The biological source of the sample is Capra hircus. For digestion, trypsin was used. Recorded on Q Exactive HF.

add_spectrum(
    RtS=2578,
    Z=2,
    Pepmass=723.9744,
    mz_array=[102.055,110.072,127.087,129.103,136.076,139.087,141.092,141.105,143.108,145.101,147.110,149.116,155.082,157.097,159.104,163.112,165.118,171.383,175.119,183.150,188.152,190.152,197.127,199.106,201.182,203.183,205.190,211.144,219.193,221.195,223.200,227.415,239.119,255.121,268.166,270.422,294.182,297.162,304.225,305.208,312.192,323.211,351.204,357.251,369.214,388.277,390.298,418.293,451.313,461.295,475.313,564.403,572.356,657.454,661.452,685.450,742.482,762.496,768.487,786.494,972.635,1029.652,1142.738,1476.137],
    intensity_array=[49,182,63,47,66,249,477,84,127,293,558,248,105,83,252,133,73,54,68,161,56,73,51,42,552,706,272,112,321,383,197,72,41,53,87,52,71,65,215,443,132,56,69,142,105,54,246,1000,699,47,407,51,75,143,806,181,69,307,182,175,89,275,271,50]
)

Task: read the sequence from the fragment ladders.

The precursor at m/z 723.9744 with charge 2+ has a neutral mass of 1445.934 Da.

y ions: C-terminus first, starting mass water plus a proton (19.018):
y1 451.313: +432.295 = K(+304.21)
y2 564.403: +113.090 = L/I
y3 661.452: +97.049 = P
y4 762.496: +101.044 = T
y6 972.635: +210.139 = a gap that fits L/I + P (order open)
y7 1029.652: +57.017 = G
From the final y ion to the full peptide (MH+): 417.29 = L/I with the terminal +304.21

b ions read from the N-terminal end; the starting point is a proton (1.007):
b1 418.293: +417.286 = L/I with the terminal +304.21
b2 475.313: +57.020 = G
b4 685.450: +210.137 = a gap that fits L/I + P (order open)
b5 786.494: +101.044 = T
Gap from the last b ion to MH+ - H2O: 642.44 = a gap, left open

Reading, N- to C-terminus: (+304.21)-LG[210.137]TPLK(+304.21) (unresolved stretches are given as masses). Mass does not tell L from I, so L stands for either.

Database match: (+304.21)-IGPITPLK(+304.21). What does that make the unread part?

210.137: PI, 210.137 by calculation
The peptide's calculated mass is 1445.943 Da.

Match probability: 0.99
Assigned peaks: [(305.208, "whole tag"), (390.298, "a(1)+"), (418.293, "b(1)+"), (451.313, "y(1)+"), (475.313, "b(2)+"), (564.403, "y(2)+"), (657.454, "a(4)+"), (661.452, "y(3)+"), (685.450, "b(4)+"), (762.496, "y(4)+"), (768.487, "b(5)-H2O+"), (786.494, "b(5)+"), (972.635, "y(6)+"), (1029.652, "y(7)+")]